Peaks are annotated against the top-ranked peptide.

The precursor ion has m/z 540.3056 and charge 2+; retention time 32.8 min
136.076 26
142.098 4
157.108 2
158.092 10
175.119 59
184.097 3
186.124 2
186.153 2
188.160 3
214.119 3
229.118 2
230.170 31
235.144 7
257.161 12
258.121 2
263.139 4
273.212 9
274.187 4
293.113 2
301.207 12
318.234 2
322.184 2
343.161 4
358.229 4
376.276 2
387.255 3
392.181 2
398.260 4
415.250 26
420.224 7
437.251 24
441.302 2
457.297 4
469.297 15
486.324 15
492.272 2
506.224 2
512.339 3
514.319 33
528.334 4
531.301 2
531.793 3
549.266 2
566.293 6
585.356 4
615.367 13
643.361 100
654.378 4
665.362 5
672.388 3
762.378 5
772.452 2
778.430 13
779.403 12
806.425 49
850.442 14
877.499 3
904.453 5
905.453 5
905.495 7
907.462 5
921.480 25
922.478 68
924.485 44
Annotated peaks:
ion	m/z
y1 +R	175.12
y2 +V	274.19
y3 +Y	437.25
y4 +E	566.29
y5 +V	665.36
y6 +N	779.40
b1 +(+229.16)-A	301.21
b2 +N	415.25
b3 +V	514.32
b4 +E	643.36
b5 +Y	806.43
b6 +V	905.50
y1-H2O	157.11
y1-NH3	158.09
y2-NH3	257.16
y3-NH3	420.22
y4-NH3	549.27
y6-NH3	762.38
a1	273.21
a2	387.26
a3	486.32
a4	615.37
a5	778.43
a6	877.50
parent-H2O^2+	531.30
parent-NH3^2+	531.79
int(NV-CO)	186.12
int(NV)	214.12
int(VE)	229.12
int(YV-CO)	235.14
int(YV)	263.14
int(EY)	293.11
int(NVE)	343.16
int(VEY)	392.18
int(NVEY)	506.22
imm(Y)	136.08
tag ion	230.17
Sequence: (+229.16)-ANVEYVR
Probability: 0.99
Modifications: a TMT 6/10/11-plex tag on the N-terminus; Calculated mass: 1078.5974 Da; Mass error: -0.7 ppm; Protein: RH02475p (Dmel\CG9394, Q9W2L6); Position in protein: 219-225; Protein's organism: Drosophila melanogaster; Precursor neutral mass: 1078.597 Da; Residues whose order the peaks leave open: none

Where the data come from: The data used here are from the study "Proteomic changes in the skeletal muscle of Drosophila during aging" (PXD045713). Sample species: Drosophila melanogaster. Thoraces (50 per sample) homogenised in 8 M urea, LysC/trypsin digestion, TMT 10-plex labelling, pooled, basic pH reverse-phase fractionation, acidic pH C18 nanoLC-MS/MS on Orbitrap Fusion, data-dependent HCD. The sample: run type: fraction series; strain: w1118; material: thorax (skeletal muscle), male; mixed conditions: age 1 week and 8 weeks; fraction: 10. Peptides were produced with trypsin as the protease. MS/MS on Orbitrap Fusion, fragmentation by HCD.